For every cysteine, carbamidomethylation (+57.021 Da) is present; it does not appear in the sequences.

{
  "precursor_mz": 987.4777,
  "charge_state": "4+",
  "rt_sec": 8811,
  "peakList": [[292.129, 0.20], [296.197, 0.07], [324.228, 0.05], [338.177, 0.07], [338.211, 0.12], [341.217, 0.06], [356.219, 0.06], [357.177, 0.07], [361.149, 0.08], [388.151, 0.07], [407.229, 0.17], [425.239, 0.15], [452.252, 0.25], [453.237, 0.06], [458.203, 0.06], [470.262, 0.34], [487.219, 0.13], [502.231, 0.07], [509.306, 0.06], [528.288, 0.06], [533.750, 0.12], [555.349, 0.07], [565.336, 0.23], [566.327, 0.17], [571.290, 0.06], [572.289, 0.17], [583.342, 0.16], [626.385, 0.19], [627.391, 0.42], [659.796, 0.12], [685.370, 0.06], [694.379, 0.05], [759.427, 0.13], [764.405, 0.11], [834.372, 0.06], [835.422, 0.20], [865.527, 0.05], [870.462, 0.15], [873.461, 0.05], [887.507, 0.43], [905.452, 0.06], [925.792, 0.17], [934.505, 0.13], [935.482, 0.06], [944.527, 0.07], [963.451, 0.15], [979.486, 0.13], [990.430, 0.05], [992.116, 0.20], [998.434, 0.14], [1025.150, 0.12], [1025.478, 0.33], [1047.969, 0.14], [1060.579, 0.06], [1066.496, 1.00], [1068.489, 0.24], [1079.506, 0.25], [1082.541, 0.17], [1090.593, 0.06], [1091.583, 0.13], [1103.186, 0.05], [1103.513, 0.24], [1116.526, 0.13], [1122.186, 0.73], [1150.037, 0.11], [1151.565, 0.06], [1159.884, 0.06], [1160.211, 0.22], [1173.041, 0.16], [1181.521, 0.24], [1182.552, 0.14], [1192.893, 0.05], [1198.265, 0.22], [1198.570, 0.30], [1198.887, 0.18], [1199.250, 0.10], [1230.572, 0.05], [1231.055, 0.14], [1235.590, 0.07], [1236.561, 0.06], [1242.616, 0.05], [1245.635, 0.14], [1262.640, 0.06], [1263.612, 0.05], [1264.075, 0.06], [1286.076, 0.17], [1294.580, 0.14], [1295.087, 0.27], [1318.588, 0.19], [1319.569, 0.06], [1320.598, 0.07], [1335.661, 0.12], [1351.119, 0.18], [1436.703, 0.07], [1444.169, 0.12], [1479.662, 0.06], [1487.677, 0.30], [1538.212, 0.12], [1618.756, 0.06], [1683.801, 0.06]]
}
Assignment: ELLNIGAYVSWIQDHLVQAEYWHDPMNEKEYR
Match confidence: 99%
Also possible: none close
Precursor mass error: +0.8 ppm
Explained intensity: 52%
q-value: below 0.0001
Species: Nematostella vectensis
Measured neutral mass: 3945.882 Da
Fragment assignments: 338.177 [y2] | 1066.496 [y8] | 533.750 [y8^2+] | 1181.521 [y9] | 1318.588 [y10] | 659.796 [y10^2+] | 502.231 [y11^3+] | 834.372 [y12^2+] | 998.434 [y15^2+] | 1047.969 [y16^2+] | 1173.041 [y18^2+] | 1230.572 [y19^2+] | 1294.580 [y20^2+] | 1351.119 [y21^2+] | 1444.169 [y22^2+] | 1487.677 [y23^2+] | 992.116 [y23^3+] | 1025.150 [y24^3+] | 1618.756 [y25^2+] | 1079.506 [y25^3+] | 1103.186 [y26^3+] | 1122.186 [y27^3+] | 1159.884 [y28^3+] | 1235.590 [y30^3+] | 356.219 [b3] | 470.262 [b4] | 583.342 [b5] | 1060.579 [b10] | 1286.076 [y20-NH3^2+] | 338.211 [b3-H2O] | 452.252 [b4-H2O] | 453.237 [b4-NH3] | 565.336 [b5-H2O] | 566.327 [b5-NH3] | 694.379 [b7-NH3] | 555.349 [a5] | 292.129 [GAY internal] | 341.217 [LLN internal] | 357.177 [IQD internal] | 1025.478 [y24^3+ iso1] | 1160.211 [y28^3+ iso1] | 1295.087 [y20^2+ iso1]

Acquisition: Sample from Nematostella vectensis. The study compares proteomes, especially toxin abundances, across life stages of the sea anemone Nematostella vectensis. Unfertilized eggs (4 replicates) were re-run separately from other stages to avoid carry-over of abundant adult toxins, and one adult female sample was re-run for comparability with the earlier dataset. Enzyme: trypsin. Tandem mass spectra were obtained on Q Exactive by means of HCD fragmentation.